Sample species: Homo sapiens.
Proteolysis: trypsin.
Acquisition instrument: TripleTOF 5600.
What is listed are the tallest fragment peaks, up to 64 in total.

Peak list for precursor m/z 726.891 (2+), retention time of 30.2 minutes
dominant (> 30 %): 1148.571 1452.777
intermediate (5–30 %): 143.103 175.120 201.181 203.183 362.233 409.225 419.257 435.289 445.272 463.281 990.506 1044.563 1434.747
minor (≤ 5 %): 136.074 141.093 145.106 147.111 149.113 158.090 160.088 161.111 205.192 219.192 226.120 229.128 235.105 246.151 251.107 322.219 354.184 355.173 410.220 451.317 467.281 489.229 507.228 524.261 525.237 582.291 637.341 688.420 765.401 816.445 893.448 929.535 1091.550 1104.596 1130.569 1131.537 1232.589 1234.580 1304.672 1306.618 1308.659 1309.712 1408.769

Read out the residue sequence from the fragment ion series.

Since the precursor at m/z 726.891 has charge 2+, its neutral mass is 1451.767 Da.

y ions, from the C-terminus, starting at water plus a proton (19.018):
y1 175.120: +156.102 = R
y2 246.151: +71.031 = A
y3 409.225: +163.074 = Y
y5 637.341: +228.116 = a gap that could be D + L/I, or E + V
y6 765.401: +128.060 = Q
y7 893.448: +128.047 = Q
y8 990.506: +97.058 = P
y9 1091.550: +101.044 = T
Going from the last y ion to the whole peptide (MH+): 361.22 = G with the terminal +304.21

Beginning at a proton (1.007), read the b ions from the N-terminus:
b1 362.233: +361.226 = G with the terminal +304.21
b2 463.281: +101.048 = T
b 816.445: +353.164 = a stretch of undetermined residues
b 929.535: +113.090 = L/I
b 1044.563: +115.028 = D
Whole peptide (MH+, less water) minus the last b ion: 390.20 = a stretch of undetermined residues

So the match is [iTRAQ8plex]-GTPQQIDYAR, and its mass works out to 1451.768 Da. These steps cannot tell L from I.

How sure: high, 99%
Annotation: 136.074: Y immonium; 158.090: y1-NH3; 175.120: y1; 229.128: y2-NH3; 246.151: y2; 362.233: b1; 409.225: y3; 435.289: a2; 445.272: b2-H2O; 463.281: b2; 507.228: y4-NH3; 582.291: int PQQID; 637.341: y5; 765.401: y6; 816.445: b5; 893.448: y7; 929.535: b6; 990.506: y8; 1044.563: b7; 1091.550: y9; 1452.777: precursor